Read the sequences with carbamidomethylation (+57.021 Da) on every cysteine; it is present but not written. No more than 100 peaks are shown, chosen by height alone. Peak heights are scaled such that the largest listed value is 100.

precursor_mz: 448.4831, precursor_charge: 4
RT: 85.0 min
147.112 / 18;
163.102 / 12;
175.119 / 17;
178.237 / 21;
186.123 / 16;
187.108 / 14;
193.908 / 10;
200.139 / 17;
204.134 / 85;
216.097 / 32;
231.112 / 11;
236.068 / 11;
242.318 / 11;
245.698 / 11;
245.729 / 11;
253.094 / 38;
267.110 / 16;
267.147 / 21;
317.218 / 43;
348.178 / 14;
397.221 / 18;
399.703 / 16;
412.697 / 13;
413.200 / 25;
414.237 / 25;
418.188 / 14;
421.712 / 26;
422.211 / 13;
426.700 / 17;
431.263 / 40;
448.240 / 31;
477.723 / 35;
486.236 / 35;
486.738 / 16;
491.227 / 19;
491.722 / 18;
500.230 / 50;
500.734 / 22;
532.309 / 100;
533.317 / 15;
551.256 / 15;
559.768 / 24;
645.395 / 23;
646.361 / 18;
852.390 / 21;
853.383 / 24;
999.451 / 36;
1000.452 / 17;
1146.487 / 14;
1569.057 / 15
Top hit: DHKDNLEFFLTNLGK [confident]
Theoretical neutral mass: 1789.8999 Da | Precursor mass error: +1.9 ppm | Matched intensity: 56% | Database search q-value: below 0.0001 | Taxon: Mus musculus | Precursor neutral mass: 1789.903 Da | Order taken from the database: D1-H2, K3-E7
Matched peaks: 147.112 [y1] | 204.134 [y2] | 317.218 [y3] | 431.263 [y4] | 532.309 [y5] | 645.395 [y6] | 253.094 [b2] | 852.390 [b7] | 426.700 [b7^2+] | 999.451 [b8] | 500.230 [b8^2+] | 186.123 [y2-18] | 187.108 [y2-17] | 414.237 [y4-17] | 418.188 [b7-17^2+] | 491.227 [b8-18^2+] | 491.722 [b8-17^2+] | 216.097 [internal TN] | 500.734 [b8^2+ isotope] | 533.317 [y5 isotope] | 1000.452 [b8 isotope]

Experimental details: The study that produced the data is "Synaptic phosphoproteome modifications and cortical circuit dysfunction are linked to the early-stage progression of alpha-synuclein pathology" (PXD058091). Source organism: Mus musculus. Conditions of this sample: strain: C57; material: sensorimotor cortex homogenate; treatment: alpha-synuclein preformed fibrils; time: 3 months post-injection; extract: phosphopeptide enrichment (PolyMAC). Proteins were subjected to digestion with trypsin. Acquired on Orbitrap Fusion Lumos with HCD.